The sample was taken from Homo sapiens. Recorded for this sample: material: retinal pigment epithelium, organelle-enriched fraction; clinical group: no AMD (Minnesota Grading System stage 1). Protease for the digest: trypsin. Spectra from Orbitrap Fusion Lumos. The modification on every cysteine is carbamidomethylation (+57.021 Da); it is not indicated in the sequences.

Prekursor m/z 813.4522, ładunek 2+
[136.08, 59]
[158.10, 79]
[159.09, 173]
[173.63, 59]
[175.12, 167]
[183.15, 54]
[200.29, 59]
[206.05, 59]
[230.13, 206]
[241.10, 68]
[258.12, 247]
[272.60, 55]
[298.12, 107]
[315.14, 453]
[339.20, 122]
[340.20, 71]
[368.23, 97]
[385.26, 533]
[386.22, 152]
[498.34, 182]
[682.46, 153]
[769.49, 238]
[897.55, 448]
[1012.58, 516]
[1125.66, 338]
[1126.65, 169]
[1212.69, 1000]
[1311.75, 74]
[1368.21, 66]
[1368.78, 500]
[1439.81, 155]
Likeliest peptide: WAGVSLDQSALLPLR 99%
Mods: none
Calculated monoisotopic mass: 1624.8937 Da
Precursor error: -2.4 ppm
Bond coverage: 12 of 14
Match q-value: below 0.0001
Labelled peaks:
[136.08, 59] ?
[158.10, 79] ?
[159.09, 173] W immonium
[173.63, 59] ?
[175.12, 167] y1
[183.15, 54] ?
[200.29, 59] ?
[206.05, 59] ?
[230.13, 206] a2
[241.10, 68] ?
[258.12, 247] b2
[272.60, 55] ?
[298.12, 107] ?
[315.14, 453] b3
[339.20, 122] ?
[340.20, 71] ?
[368.23, 97] y3-17
[385.26, 533] y3
[386.22, 152] ?
[498.34, 182] y4
[682.46, 153] y6
[769.49, 238] y7
[897.55, 448] y8
[1012.58, 516] y9
[1125.66, 338] y10
[1126.65, 169] ?
[1212.69, 1000] y11
[1311.75, 74] y12
[1368.21, 66] ?
[1368.78, 500] y13
[1439.81, 155] y14